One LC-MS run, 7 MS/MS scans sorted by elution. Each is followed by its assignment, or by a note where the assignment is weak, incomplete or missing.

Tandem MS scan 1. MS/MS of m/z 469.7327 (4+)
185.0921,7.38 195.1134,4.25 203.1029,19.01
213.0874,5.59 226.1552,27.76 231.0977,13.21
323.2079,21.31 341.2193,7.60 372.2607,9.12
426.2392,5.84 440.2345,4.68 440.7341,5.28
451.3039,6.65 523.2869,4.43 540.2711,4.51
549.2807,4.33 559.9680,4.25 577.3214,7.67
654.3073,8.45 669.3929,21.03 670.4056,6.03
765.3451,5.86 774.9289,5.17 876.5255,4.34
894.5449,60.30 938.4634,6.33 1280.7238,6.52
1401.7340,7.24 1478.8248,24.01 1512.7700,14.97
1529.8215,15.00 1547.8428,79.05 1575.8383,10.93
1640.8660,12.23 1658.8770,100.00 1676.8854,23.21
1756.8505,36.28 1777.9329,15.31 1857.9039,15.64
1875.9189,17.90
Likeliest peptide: S(ph)TFGSM(ox)FKPKAPEPKK (very low) or ST(ph)FGSM(ox)FKPKAPEPKK (very low) or STFGS(ph)M(ox)FKPKAPEPKK (very low)
Precursor neutral mass: 1874.902 Da
Explained peaks (first sequence): y_8 = 894.5449, y_6 = 669.3929, prec = 1875.9189, y_3 = 372.2607, prec^2+ = 938.4634, y_8-H2O = 876.5255

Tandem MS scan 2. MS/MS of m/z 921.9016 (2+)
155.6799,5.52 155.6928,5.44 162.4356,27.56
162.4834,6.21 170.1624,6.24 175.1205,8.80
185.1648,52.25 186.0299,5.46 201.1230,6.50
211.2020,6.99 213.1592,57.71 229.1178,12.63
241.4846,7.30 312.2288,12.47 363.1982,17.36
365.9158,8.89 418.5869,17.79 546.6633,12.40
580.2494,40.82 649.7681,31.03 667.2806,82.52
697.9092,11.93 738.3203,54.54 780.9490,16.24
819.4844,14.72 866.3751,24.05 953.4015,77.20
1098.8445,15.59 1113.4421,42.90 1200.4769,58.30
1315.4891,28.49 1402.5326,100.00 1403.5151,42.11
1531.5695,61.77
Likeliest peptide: IVVESDSC(cam)SQASGC(cam)TSR (high)
Formula: C70H119N23O31S2; Theoretical neutral mass: 1841.7884 Da; Error: +0.1 ppm; Precursor neutral mass: 1841.789 Da
Explained peaks: y_13 = 1402.5326, y_6 = 667.2806, y_9 = 953.4015, y_14 = 1531.5695, y_11 = 1200.4769, b_2 = 213.1592, y_7 = 738.3203, a_2 = 185.1648, y_10 = 1113.4421, y_5 = 580.2494, y_12 = 1315.4891, y_8 = 866.3751, y_3 = 363.1982, internal VE = 229.1178, b_3 = 312.2288, y_1 = 175.1205, internal VE-CO = 201.1230

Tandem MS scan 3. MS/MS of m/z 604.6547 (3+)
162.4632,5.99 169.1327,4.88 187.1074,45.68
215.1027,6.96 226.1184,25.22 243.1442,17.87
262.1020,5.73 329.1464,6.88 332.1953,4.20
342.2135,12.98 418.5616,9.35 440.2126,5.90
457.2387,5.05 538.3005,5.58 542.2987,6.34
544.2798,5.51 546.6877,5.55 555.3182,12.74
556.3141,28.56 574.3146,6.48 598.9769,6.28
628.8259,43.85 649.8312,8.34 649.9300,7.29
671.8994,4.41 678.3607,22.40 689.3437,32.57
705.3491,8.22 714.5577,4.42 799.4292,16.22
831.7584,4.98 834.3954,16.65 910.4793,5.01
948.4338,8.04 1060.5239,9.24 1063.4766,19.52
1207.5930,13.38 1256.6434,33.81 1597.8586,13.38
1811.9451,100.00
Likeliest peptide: DVNKVPVNEKDIEANK (high)
Formula: C77H130N22O28; Theoretical neutral mass: 1810.9425 Da; Error: -0.1 ppm; Precursor neutral mass: 1810.942 Da
Explained peaks: prec = 1811.9451, a_2 = 187.1074, y_11^2+ = 628.8259, y_11 = 1256.6434, y_6 = 689.3437, b_5 = 556.3141, y_12^2+ = 678.3607, y_2-H2O = 243.1442, y_14^2+ = 799.4292, y_14 = 1597.8586, internal VNK = 342.2135, y_9 = 1060.5239, b_2 = 215.1027, b_3 = 329.1464, y_5 = 574.3146, prec-NH3^3+ = 598.9769, b_4-NH3 = 440.2126, b_5-H2O = 538.3005, b_4 = 457.2387, y_3 = 332.1953

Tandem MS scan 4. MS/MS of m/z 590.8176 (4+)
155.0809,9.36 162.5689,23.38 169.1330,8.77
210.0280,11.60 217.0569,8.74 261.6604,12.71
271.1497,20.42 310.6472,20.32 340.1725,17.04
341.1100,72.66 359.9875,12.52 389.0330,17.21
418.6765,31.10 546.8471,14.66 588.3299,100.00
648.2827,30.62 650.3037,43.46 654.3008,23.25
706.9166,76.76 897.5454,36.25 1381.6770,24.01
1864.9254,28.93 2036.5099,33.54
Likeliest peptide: RNS(ph)PIAQTPPAHLPVIPGVTSK (fairly high)
Formula: C102H171N30O32P; Theoretical neutral mass: 2359.2413 Da; Error: -0.0 ppm; Precursor neutral mass: 2359.241 Da
Explained peaks: y_6 = 588.3299, y_14^2+ = 706.9166, y_9 = 897.5454, b_5 = 648.2827, b_2 = 271.1497, b_3-H3PO4 = 340.1725, internal PG = 155.0809

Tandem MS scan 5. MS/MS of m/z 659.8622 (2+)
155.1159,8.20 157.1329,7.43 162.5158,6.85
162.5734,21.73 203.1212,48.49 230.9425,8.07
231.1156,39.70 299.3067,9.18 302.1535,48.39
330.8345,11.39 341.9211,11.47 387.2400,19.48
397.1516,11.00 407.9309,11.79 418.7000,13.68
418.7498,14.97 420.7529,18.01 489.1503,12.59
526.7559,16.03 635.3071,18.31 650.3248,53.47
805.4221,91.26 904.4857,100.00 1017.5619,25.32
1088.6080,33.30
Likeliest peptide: MVAIVGLSQWSK (fairly high)
Formula: C60H99N15O16S; Theoretical neutral mass: 1317.7115 Da; Error: -1.2 ppm; Precursor neutral mass: 1317.710 Da
Explained peaks: y_8 = 904.4857, y_7 = 805.4221, a_2 = 203.1212, b_3 = 302.1535, b_2 = 231.1156, y_10 = 1088.6080, y_9 = 1017.5619, y_5 = 635.3071

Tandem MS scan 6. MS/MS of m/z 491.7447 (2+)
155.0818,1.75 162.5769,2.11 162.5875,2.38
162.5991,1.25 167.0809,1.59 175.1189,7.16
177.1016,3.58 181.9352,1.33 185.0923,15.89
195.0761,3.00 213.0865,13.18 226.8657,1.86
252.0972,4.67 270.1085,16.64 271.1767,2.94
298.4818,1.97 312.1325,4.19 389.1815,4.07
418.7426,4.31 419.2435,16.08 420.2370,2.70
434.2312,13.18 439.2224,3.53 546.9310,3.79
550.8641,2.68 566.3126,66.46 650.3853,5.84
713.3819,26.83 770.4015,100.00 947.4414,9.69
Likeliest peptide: DPGFFMLR (high)
Formula: C46H67N11O11S; Theoretical neutral mass: 981.4742 Da; Error: +0.6 ppm; Precursor neutral mass: 981.475 Da
Explained peaks: y_6 = 770.4015, y_4 = 566.3126, y_5 = 713.3819, b_3 = 270.1085, y_3 = 419.2435, a_2 = 185.0923, b_2 = 213.0865, y_7^2+ = 434.2312, y_1 = 175.1189, b_3-H2O = 252.0972, b_2-H2O = 195.0761, y_2-NH3 = 271.1767, internal PG = 155.0818

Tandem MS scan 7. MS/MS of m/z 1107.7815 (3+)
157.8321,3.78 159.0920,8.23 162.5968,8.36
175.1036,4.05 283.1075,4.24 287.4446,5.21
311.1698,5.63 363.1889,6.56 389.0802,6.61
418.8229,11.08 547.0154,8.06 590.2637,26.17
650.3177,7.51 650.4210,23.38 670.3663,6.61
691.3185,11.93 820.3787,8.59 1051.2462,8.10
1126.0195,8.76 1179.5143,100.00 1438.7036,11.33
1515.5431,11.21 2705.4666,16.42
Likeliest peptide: AAAGQS(ph)VSVSVDDGGDDWETDPDFENDVSEK (very low) or AAAGQSVS(ph)VSVDDGGDDWETDPDFENDVSEK (very low) or AAAGQSVSVS(ph)VDDGGDDWETDPDFENDVSEK (very low) or AAAGQSVSVSVDDGGDDWET(ph)DPDFENDVSEK (very low)
Precursor neutral mass: 3320.323 Da
Explained peaks (first sequence): y_10 = 1179.5143, y_10^2+ = 590.2637, y_6 = 691.3185, y_7 = 820.3787, imm(W) = 159.0920, y_3 = 363.1889

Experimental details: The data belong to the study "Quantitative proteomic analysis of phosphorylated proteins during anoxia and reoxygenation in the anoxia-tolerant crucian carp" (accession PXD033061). The biological material was derived from Carassius carassius. Conditions of this sample: material: brain; extract: phosphopeptides (TiO2 enrichment). Protease for the digest: trypsin. Source instrument: Q Exactive.